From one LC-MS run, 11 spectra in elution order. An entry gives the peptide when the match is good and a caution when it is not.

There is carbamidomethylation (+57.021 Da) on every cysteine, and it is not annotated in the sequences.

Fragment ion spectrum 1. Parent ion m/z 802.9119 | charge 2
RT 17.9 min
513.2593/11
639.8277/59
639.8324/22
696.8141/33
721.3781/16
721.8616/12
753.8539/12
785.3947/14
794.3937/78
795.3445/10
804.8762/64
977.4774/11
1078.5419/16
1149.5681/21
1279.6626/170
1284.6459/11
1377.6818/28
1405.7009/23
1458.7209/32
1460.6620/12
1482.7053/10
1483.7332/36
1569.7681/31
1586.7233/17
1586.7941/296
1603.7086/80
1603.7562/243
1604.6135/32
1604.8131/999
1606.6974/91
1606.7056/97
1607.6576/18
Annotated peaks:
ion	m/z
y8	977.4774
y9 +T	1078.5419
y10 +A	1149.5681
y12 +DI	1377.6818
b13	1458.7209
precursor-17^2	794.3937
precursor	1604.8131
Candidate: QVDIATDNKEESKK (90%)
Calculated monoisotopic mass: 1603.8053 Da | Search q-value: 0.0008 | Protein match: Lipoprotein (D1632_08580, A0A3M7LA63)

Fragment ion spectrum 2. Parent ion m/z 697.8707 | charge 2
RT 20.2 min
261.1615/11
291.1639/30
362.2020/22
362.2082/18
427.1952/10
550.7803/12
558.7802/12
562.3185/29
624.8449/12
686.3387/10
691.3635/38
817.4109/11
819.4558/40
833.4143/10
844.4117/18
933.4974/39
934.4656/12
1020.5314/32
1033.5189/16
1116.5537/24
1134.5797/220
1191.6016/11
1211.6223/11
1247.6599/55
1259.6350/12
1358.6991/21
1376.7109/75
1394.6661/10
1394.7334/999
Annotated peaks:
ion	m/z
y3 +SGK	291.1639
y4 +A	362.2020
y6 +TV	562.3185
y7 +E	691.3635
y8 +K	819.4558
y9 +N	933.4974
y10 +S	1020.5314
y11 +N	1134.5797
y12 +I	1247.6599
b2 +FI	261.1615
b7	833.4143
b8 +T	934.4656
b9 +V	1033.5189
b11 +AS	1191.6016
y11-18	1116.5537
y11-18^2	558.7802
precursor	1394.7334
Candidate: FINSNKETVASGK (99%)
Calculated monoisotopic mass: 1393.7201 Da | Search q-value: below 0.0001

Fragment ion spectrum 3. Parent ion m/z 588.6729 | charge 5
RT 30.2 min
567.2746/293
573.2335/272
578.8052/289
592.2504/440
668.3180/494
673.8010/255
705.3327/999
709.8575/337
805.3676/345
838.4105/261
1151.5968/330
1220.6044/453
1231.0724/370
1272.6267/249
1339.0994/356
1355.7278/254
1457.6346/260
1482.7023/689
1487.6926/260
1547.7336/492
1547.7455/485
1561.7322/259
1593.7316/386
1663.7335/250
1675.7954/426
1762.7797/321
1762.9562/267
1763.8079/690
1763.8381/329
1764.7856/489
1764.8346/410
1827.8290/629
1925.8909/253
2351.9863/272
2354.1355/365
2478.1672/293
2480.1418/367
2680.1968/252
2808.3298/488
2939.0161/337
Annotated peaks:
ion	m/z
y9	1220.6044
y10^2 +D	668.3180
y11 +F	1482.7023
y14 +SEE	1827.8290
b12	1457.6346
y12-64	1547.7455
y12-18	1593.7316
y19-18^2	1231.0724
y21-18^2	1339.0994
Candidate: MIDTHTHLYSEEFDEDRKEM[Oxidation]IQR (60%)

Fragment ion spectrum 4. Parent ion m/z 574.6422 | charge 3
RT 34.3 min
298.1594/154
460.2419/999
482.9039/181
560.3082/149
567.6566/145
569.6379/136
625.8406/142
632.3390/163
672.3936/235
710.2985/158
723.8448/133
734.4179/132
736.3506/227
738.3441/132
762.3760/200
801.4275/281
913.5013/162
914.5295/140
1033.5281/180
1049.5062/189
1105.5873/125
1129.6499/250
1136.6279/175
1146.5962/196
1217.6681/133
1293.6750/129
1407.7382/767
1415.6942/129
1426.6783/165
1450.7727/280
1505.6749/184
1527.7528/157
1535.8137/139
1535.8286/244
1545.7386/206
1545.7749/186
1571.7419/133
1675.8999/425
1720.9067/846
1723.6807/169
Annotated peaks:
ion	m/z
y4	460.2419
y6 +IV	672.3936
y7 +E	801.4275
y8 +L	914.5295
y10 +SK	1129.6499
y12 +DY	1407.7382
y13 +K	1535.8286
b2-17	298.1594
b9-17	1146.5962
Candidate: WKDYSKLEIVPESK (99%)
Calculated monoisotopic mass: 1720.9036 Da | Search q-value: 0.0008 | Protein match: M13 family peptidase (D1632_14295, A0A3M7L7M8)

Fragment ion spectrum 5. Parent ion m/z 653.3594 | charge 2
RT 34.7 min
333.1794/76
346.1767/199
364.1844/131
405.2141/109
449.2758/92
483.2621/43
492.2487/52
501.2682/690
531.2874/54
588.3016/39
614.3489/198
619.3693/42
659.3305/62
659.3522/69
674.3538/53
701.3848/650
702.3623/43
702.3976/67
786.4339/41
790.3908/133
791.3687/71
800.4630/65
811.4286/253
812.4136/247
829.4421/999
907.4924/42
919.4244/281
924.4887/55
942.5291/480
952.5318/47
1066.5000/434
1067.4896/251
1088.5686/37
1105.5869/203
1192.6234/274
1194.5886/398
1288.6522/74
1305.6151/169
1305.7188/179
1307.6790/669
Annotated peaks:
ion	m/z
y3 +GEK	333.1794
y5 +PA	501.2682
y6 +L	614.3489
y7 +S	701.3848
y8 +Q	829.4421
y9 +I	942.5291
y10 +Y	1105.5869
y11 +S	1192.6234
b3 +ISY	364.1844
y5-18	483.2621
y8-18	811.4286
y8-17	812.4136
y10-17	1088.5686
b3-18	346.1767
b5-17	588.3016
b6-18	674.3538
YIQ internal	405.2141
SYIQ internal	492.2487
Candidate: ISYIQSLPAGEK (99%)
Calculated monoisotopic mass: 1304.6976 Da | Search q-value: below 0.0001 | Protein match: Uncharacterized protein (D1632_04400, A0A3M7LFU8)
Probable second peptide in the scan: IKFEMEQNLR [z=2] - y5 659.3522, y6 790.3908, y8 1066.5000, y9 1194.5886

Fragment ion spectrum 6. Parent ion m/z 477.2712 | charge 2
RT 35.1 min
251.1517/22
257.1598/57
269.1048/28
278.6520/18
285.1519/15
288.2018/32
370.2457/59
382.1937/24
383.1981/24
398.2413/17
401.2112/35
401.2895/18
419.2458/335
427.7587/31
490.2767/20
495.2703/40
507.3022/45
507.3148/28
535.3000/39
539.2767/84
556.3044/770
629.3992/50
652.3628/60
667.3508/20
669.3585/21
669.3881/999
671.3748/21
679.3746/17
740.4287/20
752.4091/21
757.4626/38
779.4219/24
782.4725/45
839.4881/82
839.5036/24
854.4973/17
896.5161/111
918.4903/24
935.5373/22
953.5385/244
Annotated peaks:
ion	m/z
y2 +LR	288.2018
y3 +M	419.2458
y4 +H	556.3044
y4^2	278.6520
y5 +L	669.3881
y6 +I	782.4725
y7 +G	839.4881
y8 +G	896.5161
b4	285.1519
b5 +L	398.2413
b6 +H	535.3000
b8 +ML	779.4219
y4-17	539.2767
y5-17	652.3628
a4	257.1598
a5	370.2457
a6	507.3022
precursor	953.5385
LH internal	251.1517
HM internal	269.1048
LHM internal	382.1937
Candidate: GGGILHMLR (99%)
Calculated monoisotopic mass: 952.5277 Da | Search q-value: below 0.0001

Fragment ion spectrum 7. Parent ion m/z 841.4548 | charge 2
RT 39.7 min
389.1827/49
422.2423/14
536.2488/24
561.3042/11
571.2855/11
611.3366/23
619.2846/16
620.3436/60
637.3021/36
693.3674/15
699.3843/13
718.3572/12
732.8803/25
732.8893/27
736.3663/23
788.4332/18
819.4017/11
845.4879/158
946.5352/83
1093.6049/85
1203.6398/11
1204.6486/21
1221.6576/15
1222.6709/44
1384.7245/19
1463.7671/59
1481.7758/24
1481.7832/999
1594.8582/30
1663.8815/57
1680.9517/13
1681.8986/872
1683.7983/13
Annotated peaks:
ion	m/z
y4	422.2423
y6 +PT	620.3436
y8 +PK	845.4879
y9 +T	946.5352
y10 +F	1093.6049
y11 +Q	1221.6576
y11^2	611.3366
y12 +Y	1384.7245
y13 +P	1481.7758
y14 +L	1594.8582
b6	736.3663
b13^2	732.8803
y13-18	1463.7671
b5-18	571.2855
b6-18	718.3572
b7-18	819.4017
precursor	1681.8986
PYQ internal	389.1827
PYQF internal	536.2488
PYQFT internal	637.3021
Candidate: SLPYQFTPKPTFGAK (99%)
Calculated monoisotopic mass: 1680.8875 Da | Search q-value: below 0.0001

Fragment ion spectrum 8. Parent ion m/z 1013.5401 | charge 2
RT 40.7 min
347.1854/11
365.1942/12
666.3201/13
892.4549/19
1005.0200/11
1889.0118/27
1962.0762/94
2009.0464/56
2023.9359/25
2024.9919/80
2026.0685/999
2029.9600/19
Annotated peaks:
ion	m/z
y7	892.4549
y16	1889.0118
b3 +HNI	365.1942
b6 +VSD	666.3201
b3-18	347.1854
precursor-17^2	1005.0200
precursor	2026.0685
Candidate: HNIVSDIELIKM[Oxidation]QDINK (90%)
Calculated monoisotopic mass: 2025.0565 Da | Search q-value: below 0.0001

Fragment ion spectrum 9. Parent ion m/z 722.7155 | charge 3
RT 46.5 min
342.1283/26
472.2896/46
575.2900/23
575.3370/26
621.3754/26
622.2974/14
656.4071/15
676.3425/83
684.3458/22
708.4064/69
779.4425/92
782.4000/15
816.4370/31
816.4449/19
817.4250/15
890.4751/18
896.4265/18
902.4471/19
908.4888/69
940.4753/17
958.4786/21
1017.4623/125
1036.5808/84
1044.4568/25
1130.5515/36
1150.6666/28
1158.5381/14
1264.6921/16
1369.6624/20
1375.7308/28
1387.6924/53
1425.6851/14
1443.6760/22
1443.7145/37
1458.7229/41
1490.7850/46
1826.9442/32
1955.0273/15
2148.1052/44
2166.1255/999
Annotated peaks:
ion	m/z
y5	621.3754
y6 +S	708.4064
y7 +A	779.4425
y8 +E	908.4888
y9 +K	1036.5808
y10^2 +I	575.3370
y11 +D	1264.6921
y13 +PE	1490.7850
b5	575.2900
b6 +T	676.3425
b8 +PE	902.4471
b9 +D	1017.4623
b10 +I	1130.5515
b12 +KE	1387.6924
b13 +A	1458.7229
y8-18	890.4751
y12-18	1375.7308
b12-18	1369.6624
precursor	2166.1255
PED internal	342.1283
Candidate: GRDFVTPEDIKEASYAVLR (99%)
Calculated monoisotopic mass: 2165.1117 Da | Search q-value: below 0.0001

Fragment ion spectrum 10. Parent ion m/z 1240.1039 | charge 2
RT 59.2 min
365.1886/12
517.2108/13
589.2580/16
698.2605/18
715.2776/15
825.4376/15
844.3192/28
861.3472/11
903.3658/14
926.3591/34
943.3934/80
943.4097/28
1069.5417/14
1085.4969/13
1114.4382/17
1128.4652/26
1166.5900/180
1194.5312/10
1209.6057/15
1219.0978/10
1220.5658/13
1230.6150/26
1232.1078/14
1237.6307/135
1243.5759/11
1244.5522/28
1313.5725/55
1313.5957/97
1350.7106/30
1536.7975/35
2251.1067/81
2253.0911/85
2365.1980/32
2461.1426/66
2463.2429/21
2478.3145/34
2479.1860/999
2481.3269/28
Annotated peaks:
ion	m/z
y3 +M[Oxidation]AK	365.1886
y9	1069.5417
y10 +P	1166.5900
y11 +A	1237.6307
y12 +I	1350.7106
y13 +W	1536.7975
y19	2251.1067
b6	715.2776
b7 +E	844.3192
b8 +V	943.3934
b11 +WIA	1313.5957
b6-17	698.2605
b8-17	926.3591
precursor	2479.1860
QCEV internal	517.2108
Candidate: NNPTQCEVWIAPPSLYLMM[Oxidation]AK (75%); alternatively NNPTQCEVWIAPPSLYLM[Oxidation]MAK (15%)
The peaks do not settle the modification site.
Protein match: Triosephosphate isomerase (tpiA, A0A3M7L7U7)

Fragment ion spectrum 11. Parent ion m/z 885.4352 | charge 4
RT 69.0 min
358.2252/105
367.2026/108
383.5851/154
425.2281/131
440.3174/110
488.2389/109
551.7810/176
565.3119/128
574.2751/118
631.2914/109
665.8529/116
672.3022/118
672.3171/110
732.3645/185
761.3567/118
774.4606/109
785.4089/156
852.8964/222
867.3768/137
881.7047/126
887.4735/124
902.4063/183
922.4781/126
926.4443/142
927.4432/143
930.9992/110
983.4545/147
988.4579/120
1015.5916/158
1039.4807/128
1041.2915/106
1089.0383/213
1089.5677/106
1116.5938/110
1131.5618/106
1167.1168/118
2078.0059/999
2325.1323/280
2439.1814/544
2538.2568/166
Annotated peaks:
ion	m/z
y6	785.4089
y7 +H	922.4781
y16	2078.0059
y17^2 +V	1089.0383
y19 +DF	2439.1814
y20 +V	2538.2568
b6	672.3171
b8 +TE	902.4063
b9-18	983.4545
Candidate: IEVNSETEVVDFVINFYFEENVHFEAYKK (90%)
Calculated monoisotopic mass: 3537.6980 Da | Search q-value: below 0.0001 | Protein match: Uncharacterized protein (D1632_15055, A0A3M7LBP4)

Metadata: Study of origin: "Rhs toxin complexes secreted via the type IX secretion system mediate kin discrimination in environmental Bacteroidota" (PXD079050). The sample under study is from Chryseobacterium nematophagum. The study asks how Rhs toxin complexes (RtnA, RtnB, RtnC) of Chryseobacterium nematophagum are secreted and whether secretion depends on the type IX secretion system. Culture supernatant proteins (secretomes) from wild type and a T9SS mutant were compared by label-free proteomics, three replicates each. Conditions of this sample: material: culture supernatant (secreted proteins); time: overnight culture; extract: TCA precipitation. The digest was prepared with trypsin. Mass spectrometer: timsTOF HT.